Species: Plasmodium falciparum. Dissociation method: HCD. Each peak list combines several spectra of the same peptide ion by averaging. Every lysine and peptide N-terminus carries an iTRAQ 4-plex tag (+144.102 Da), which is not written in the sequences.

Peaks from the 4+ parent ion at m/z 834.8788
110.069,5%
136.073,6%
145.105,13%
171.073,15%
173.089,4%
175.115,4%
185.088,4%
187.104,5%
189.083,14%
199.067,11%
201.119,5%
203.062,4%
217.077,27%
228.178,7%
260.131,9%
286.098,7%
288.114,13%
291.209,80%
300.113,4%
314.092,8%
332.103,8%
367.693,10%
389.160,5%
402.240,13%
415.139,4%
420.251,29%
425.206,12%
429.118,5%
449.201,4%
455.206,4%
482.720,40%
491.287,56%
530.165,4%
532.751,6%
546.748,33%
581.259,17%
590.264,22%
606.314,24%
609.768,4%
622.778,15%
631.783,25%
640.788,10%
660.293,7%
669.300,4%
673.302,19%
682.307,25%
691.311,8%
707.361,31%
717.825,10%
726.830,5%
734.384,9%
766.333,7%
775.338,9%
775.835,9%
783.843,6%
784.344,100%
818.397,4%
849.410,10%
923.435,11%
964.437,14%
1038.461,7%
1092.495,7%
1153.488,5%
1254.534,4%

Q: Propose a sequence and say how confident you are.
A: DKSDDDQSTTADVLSTDTDDSETDAEK (99%)

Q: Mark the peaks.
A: 145.11 tag ion | 171.07 int ST-H2O | 173.09 int TA | 189.08 int ST | 199.07 int TD-H2O | 201.12 int LS | 203.06 int SD | 217.08 int TD | 260.13 b1 | 288.11 int TAD | 291.21 y1 | 314.09 int DTD-H2O | 332.10 int DTD | 367.69 b4 2+ | 389.16 int TTAD | 402.24 y2-H2O | 420.25 y2 | 425.21 b5 2+ | 482.72 b6 2+ | 491.29 y3 | 546.75 b7 2+ | 581.26 b8-H2O 2+ | 590.26 b8 2+ | 606.31 y4 | 631.78 b9-H2O 2+ | 640.79 b9 2+ | 682.31 b10-H2O 2+ | 691.31 b10 2+ | 707.36 y5 | 717.83 b11-H2O 2+ | 726.83 b11 2+ | 734.38 b4 | 775.34 b12-H2O 2+ | 775.84 b12-NH3 2+ | 784.34 b12 2+ | 818.40 y6-H2O | 849.41 b5 | 923.44 y7 | 964.44 b6 | 1038.46 y8 | 1092.50 b7 | 1153.49 y9 | 1254.53 y10

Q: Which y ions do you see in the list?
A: y1, y2, y3, y4, y5, y7, y8, y9 and y10.

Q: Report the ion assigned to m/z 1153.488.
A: The ion y9 accounts for m/z 1153.488: the last 9 residues (DDSETDAEK), charge 1+.

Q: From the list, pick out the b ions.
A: b1, b4, b5, b6, b7, b8, b9, b10, b11 and b12.